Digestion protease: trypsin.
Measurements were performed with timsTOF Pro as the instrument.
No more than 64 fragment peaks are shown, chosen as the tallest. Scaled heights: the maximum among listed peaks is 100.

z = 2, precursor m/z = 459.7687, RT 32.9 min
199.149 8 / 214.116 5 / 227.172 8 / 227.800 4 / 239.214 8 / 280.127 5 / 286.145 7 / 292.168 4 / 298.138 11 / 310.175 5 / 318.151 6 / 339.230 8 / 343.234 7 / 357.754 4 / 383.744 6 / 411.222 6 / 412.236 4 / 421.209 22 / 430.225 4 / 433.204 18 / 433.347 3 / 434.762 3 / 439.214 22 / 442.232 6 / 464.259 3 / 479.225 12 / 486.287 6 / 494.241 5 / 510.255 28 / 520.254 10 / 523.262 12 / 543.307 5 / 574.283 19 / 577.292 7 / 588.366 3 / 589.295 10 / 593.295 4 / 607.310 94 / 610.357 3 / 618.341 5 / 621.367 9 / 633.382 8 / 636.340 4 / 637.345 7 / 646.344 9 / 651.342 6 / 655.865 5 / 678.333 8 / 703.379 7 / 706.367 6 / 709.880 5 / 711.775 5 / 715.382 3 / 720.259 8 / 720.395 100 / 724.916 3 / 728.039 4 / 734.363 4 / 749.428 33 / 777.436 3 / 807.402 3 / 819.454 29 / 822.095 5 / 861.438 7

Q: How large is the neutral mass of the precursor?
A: The value is 917.523 Da, the product of (m/z − 1.00728) and 2.

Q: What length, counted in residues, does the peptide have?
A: Number of residues: 8.

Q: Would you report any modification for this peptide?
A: Modifications to report: none.

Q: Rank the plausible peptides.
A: VVIPAEYK (99%)

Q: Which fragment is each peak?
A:
720.395,y_6
607.310,y_5
819.454,y_7
510.255,y_4
439.214,y_3
421.209,y_3-H2O
298.138,internal PAE
589.295,y_5-H2O
703.379,y_6-NH3
411.222,internal IPAE
280.127,internal PAE-H2O
310.175,y_2

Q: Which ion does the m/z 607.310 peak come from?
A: m/z 607.310 corresponds to y_5, i.e. the last 5 residues (PAEYK), charge 1+.

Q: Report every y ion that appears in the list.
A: y2, y3, y4, y5, y6 and y7.